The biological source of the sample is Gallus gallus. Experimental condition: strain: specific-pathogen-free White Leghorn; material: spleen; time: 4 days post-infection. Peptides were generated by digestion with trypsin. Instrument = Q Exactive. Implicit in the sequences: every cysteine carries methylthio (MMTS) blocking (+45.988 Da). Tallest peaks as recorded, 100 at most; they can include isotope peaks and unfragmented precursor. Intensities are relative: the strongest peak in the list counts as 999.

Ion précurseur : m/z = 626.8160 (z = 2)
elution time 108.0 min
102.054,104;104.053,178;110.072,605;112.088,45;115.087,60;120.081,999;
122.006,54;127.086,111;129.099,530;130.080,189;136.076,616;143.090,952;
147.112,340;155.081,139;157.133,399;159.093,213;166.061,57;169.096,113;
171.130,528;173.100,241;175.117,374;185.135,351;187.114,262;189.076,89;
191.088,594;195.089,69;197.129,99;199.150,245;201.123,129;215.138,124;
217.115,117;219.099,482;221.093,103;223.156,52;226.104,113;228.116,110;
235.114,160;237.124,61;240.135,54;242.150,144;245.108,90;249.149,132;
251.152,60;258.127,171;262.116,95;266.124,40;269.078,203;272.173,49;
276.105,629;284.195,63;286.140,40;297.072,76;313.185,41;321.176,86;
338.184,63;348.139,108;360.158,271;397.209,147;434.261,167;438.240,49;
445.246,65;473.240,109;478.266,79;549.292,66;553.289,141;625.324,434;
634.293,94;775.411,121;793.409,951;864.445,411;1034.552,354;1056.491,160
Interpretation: SMGLAPFDLSSK [0.99]
Formula: C55H89N13O18S
Precursor mass error: +0.4 ppm
Intensity explained: 35%
Bonds covered: 8 of 11
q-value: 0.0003
From protein: Eukaryotic elongation factor 2 kinase (EEF2K, A0A8V0Z243)
Position in protein: 337-348
Observed mass: 1251.617 Da
Order taken from the database: S1-M2, P6-F7
Fragment assignments:
F immonium	120.081
y(7)	793.409
b(3)	276.105
a(2)	191.088
y(8)	864.445
y(10)	1034.552
y(1)	147.112
internal PFD	360.158
M immonium	104.053
y(4)	434.261
y(7)(2+)	397.209
internal GLA	242.150
internal PFDL	473.240
y(3)	321.176
y(5)	549.292